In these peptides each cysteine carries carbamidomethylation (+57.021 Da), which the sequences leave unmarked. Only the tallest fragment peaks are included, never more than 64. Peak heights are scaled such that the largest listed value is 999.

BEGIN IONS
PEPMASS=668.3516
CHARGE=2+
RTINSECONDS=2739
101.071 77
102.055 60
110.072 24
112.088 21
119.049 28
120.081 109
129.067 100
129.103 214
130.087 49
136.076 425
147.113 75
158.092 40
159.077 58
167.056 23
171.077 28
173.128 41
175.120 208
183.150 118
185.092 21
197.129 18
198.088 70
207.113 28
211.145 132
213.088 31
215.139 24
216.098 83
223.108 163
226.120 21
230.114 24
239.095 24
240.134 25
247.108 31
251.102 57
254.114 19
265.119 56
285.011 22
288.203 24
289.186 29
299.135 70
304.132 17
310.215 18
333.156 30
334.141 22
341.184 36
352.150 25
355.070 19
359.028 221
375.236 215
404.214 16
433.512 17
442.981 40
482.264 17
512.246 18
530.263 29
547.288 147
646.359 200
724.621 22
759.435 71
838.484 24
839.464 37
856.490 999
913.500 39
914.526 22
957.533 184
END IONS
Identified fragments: 101.071 = a2 | 112.088 = R-NH3 immonium | 129.067 = b2 | 136.076 = Y immonium | 158.092 = y1-NH3 | 159.077 = int. AS | 175.120 = y1 | 183.150 = int. PL-CO | 198.088 = b3-H2O | 211.145 = int. PL | 216.098 = b3 | 223.108 = int. SY-CO | 247.108 = int. YT-H2O | 251.102 = int. SY | 265.119 = int. YT | 288.203 = y2 | 310.215 = int. PLV | 334.141 = int. SYT-H2O | 352.150 = int. SYT | 375.236 = y3 | 482.264 = int. PLVGD | 530.263 = y5-NH3 | 547.288 = y5 | 646.359 = y6 | 759.435 = y7 | 838.484 = y8-H2O | 839.464 = y8-NH3 | 856.490 = y8 | 957.533 = y9
Likeliest peptide: GASYTPLVGDSIR
How sure: 99%
PTMs: none | Chemical formula: C58H94N16O20 | Theoretical neutral mass: 1334.6830 Da | Error: +4.2 ppm | Cleavages seen: 10 of 12 | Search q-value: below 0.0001 | Residues the ladder does not order: G1-A2, G9-D10

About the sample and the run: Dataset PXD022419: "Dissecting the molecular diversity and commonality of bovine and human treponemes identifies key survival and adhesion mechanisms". The sample: material: cell pellet. Cleaved with trypsin. Instrument = Q Exactive.